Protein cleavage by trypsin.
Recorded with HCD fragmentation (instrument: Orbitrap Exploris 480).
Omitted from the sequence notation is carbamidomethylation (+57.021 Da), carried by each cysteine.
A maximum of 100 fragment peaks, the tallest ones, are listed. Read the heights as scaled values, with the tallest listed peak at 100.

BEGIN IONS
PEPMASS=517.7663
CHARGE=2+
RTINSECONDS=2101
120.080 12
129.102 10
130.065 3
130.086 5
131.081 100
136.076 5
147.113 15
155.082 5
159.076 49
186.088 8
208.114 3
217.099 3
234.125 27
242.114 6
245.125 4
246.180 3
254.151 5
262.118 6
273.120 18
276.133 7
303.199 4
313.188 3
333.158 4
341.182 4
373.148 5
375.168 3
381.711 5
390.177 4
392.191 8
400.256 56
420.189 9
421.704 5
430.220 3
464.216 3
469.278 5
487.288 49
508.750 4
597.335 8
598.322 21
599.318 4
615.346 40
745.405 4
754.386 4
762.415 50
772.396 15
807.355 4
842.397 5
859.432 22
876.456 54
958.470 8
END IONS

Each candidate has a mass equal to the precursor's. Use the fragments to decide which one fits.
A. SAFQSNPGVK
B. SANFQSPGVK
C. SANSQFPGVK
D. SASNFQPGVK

B - SANFQSPGVK. Counting the matched b and y ions gives 6 for A, 12 for B, 9 for C and 6 for D.

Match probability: 0.99
Peaks accounted for: y1 147.113, y2 246.180, y3 303.199, y4 400.256, y5 487.288, y6 615.346, y7 762.415, y7²⁺ 381.711, y8 876.456, b2 159.076, b3 273.120, b4 420.189, y1-H2O 129.102, y1-NH3 130.086, y5-H2O 469.278, y6-H2O 597.335, y6-NH3 598.322, y8-NH3 859.432, y8-NH3²⁺ 430.220, a2 131.081, a3 245.125, a4 392.191, int PG 155.082, int AN 186.088, int NF-CO 234.125, int SPG 242.114, int PGV 254.151, int NF 262.118, int FQ 276.133, int ANF 333.158, int SPGV 341.182, int NFQ 390.177, imm. F 120.080